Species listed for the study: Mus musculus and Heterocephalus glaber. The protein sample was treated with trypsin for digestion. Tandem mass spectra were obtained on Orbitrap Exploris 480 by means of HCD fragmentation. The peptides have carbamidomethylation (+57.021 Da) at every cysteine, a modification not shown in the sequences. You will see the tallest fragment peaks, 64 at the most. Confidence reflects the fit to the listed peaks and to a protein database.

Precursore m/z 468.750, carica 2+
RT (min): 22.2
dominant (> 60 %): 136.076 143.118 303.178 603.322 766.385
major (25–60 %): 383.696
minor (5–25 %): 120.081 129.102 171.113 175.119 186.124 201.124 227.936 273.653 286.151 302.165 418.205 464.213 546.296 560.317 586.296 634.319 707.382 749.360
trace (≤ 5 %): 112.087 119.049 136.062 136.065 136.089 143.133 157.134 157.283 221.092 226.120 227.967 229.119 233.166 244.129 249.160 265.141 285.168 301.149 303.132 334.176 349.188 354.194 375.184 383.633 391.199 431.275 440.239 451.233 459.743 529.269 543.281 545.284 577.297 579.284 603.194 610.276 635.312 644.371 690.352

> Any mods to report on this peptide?
Nope.

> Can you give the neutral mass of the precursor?
935.485 Da, where the mass equals 2 times (m/z − 1.00728).

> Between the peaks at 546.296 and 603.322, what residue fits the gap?
Observed difference: 57.026. Matching residue: glycine (G). Residue mass: 57.021.

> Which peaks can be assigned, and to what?
* 175.119 = y1 +R
* 303.178 = y2 +Q
* 418.205 = y3 +D
* 546.296 = y4 +K
* 273.653 = y4 2+
* 603.322 = y5 +G
* 302.165 = y5 2+
* 766.385 = y6 +Y
* 383.696 = y6 2+
* 440.239 = y7 2+ +L
* 171.113 = b2 +GL
* 334.176 = b3 +Y
* 391.199 = b4 +G
* 634.319 = b6 +KD
* 285.168 = y2-H2O
* 286.151 = y2-NH3
* 529.269 = y4-NH3
* 265.141 = y4-NH3 2+
* 586.296 = y5-NH3
* 749.360 = y6-NH3
* 375.184 = y6-NH3 2+
* 143.118 = a2
* 459.743 = precursor-H2O 2+
* 186.124 = GK internal
* 221.092 = YG internal
* 244.129 = KD internal
* 301.149 = GKD internal
* 349.188 = YGK internal
* 464.213 = YGKD internal
* 112.087 = imm. R-NH3
* 136.076 = imm. Y

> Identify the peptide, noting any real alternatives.
1) GLYGKDQR	0.99

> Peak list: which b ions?
b2, b3, b4 and b6.

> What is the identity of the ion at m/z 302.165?
m/z 302.165 is assigned as y5 2+, that is, the last 5 residues (GKDQR), charge 2+.

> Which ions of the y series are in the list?
y1, y2, y3, y4, y5, y6 and y7.

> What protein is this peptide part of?
glutathione transferase (LOC101696396, A0AAX6QZR1, Heterocephalus glaber), residues 182 to 189 (shared; other genes: 2).